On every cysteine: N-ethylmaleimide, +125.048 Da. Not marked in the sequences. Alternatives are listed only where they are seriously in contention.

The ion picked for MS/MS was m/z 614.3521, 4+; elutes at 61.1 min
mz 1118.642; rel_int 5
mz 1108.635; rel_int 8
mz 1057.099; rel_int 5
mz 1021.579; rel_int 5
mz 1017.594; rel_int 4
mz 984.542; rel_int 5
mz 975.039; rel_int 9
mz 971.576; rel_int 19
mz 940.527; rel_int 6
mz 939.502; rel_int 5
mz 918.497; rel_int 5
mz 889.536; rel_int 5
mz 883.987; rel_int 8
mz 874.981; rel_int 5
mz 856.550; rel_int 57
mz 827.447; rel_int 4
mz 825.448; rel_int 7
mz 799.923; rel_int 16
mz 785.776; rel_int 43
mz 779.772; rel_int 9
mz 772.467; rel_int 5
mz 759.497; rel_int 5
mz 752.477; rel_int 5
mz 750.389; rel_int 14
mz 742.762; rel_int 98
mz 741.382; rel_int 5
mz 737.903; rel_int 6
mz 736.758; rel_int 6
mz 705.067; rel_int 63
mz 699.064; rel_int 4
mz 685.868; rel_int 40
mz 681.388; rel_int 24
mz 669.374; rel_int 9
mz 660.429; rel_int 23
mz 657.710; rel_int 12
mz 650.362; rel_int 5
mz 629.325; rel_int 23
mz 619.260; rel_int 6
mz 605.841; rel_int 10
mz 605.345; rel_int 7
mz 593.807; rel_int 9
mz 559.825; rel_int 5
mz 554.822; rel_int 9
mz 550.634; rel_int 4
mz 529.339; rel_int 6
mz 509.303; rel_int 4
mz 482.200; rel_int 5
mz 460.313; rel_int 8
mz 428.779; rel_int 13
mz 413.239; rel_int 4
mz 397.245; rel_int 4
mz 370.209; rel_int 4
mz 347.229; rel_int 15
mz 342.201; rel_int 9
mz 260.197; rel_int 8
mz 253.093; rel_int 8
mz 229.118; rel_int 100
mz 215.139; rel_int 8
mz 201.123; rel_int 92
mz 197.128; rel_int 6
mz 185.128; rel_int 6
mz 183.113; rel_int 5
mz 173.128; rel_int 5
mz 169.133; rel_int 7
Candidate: VEIAAGARLVHGATHDPVTVISIK [almost certain]
Modifications: none; Elemental formula: C109H184N32O32; Calculated monoisotopic mass: 2453.3754 Da; Precursor mass error: +1.6 ppm; Cleavages seen: 16 of 23; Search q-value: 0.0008; Measured neutral mass: 2453.379 Da; Residues whose order the peaks leave open: G6-V10, G12-A13, T19-V20, I23-K24
Fragment ions: {"229.12": "b2", "742.76": "y22(3+)", "201.12": "a2", "705.07": "y21(3+)", "856.55": "y8", "785.78": "y23(3+)", "681.39": "y20(3+)", "660.43": "y6", "971.58": "y9", "799.92": "b16(2+)", "347.23": "y3", "428.78": "y8(2+)", "657.71": "y19(3+)", "605.84": "y11(2+) M+1", "669.37": "y13(2+)", "342.20": "b3", "554.82": "y10(2+)", "460.31": "y4", "253.09": "int. HD", "260.20": "y2", "1108.64": "y10", "169.13": "int. PV-28", "605.35": "y11(2+)", "185.13": "int. IA", "737.90": "y14(2+)", "197.13": "int. PV", "1021.58": "y20(2+)", "759.50": "y7", "939.50": "b19-18(2+)", "1057.10": "y21(2+)", "413.24": "b4", "397.25": "int. PVTV"}

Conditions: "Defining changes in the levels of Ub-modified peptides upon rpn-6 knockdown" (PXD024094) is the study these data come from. Sampled organism(s): Caenorhabditis elegans. Sample details: material: whole worms; genotype: wild type; time: day 5 of adulthood; extract: diGly (K-ε-GG) peptide enrichment; treatment: rpn-6 RNAi. Proteins were digested with trypsin. For these measurements the instrument was Q Exactive HF and fragmentation was done by HCD.